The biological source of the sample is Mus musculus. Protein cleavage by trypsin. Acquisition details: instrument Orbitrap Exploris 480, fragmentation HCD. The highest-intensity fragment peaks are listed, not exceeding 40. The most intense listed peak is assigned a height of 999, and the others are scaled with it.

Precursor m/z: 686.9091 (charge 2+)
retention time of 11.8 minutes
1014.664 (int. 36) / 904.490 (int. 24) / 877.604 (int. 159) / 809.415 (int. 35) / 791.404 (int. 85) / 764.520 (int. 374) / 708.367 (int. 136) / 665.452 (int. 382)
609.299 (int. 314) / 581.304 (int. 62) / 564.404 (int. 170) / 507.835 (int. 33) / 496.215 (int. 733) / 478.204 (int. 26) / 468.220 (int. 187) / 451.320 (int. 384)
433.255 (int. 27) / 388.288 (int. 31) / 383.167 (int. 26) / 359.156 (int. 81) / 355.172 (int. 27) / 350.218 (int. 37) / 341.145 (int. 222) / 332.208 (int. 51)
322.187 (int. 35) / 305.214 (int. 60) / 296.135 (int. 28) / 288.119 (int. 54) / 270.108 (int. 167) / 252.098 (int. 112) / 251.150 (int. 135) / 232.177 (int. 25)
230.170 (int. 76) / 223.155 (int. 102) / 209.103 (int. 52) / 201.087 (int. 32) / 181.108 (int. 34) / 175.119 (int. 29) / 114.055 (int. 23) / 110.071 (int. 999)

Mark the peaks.
451.32	y1
564.40	y2
665.45	y3
764.52	y4
877.60	y5
1014.66	y6
507.84	y6^2
114.06	b1
201.09	b2
288.12	b3
359.16	b4
496.22	b5
609.30	b6
708.37	b7
809.42	b8
270.11	b3-H2O
341.15	b4-H2O
478.20	b5-H2O
791.40	b8-H2O
904.49	b9-H2O
468.22	a5
581.30	a6
181.11	internal AH-CO
209.10	internal AH
223.16	internal HL-CO
251.15	internal HL
296.14	internal SAH
322.19	internal AHL
350.22	internal HLV
383.17	internal SSAH
110.07	Imm-H
305.21	whole tag

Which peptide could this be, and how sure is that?
1) [Acetyl]-ASSAHLVTIK[TMTpro] (prob. 0.99)

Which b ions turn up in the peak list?
b1, b2, b3, b4, b5, b6, b7 and b8.